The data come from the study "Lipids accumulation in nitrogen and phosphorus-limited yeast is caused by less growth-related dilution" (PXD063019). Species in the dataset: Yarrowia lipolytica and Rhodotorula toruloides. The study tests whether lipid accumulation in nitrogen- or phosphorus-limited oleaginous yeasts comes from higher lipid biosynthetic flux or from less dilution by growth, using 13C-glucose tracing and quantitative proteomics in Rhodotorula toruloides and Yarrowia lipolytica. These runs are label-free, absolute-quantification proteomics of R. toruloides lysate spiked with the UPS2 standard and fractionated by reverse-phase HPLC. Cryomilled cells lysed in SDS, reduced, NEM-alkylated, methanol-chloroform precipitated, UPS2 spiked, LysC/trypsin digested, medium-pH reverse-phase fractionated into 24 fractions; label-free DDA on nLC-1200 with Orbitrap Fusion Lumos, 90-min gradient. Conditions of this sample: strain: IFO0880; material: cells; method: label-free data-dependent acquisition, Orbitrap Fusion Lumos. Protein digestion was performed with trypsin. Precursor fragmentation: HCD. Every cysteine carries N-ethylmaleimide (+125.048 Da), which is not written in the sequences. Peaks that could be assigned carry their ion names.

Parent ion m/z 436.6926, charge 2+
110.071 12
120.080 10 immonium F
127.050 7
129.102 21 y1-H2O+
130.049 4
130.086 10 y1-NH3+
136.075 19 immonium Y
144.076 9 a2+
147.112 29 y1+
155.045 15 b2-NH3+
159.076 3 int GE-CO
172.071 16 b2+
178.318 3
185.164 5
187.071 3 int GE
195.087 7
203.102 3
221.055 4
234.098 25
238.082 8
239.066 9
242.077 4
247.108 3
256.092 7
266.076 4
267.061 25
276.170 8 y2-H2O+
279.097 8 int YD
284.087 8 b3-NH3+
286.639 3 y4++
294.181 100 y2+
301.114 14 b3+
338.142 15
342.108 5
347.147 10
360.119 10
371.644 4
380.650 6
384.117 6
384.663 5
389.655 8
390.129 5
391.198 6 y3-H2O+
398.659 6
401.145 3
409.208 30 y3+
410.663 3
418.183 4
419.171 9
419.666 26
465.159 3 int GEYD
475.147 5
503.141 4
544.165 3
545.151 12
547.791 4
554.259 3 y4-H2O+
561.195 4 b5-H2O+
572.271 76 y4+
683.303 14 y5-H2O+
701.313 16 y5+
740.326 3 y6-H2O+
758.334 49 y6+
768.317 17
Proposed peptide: NGEYDFK (confidence 99%)
Mods: none
Formula: C39H53N9O14
Intensity explained: 62%
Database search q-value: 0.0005
Neutral mass: 871.371 Da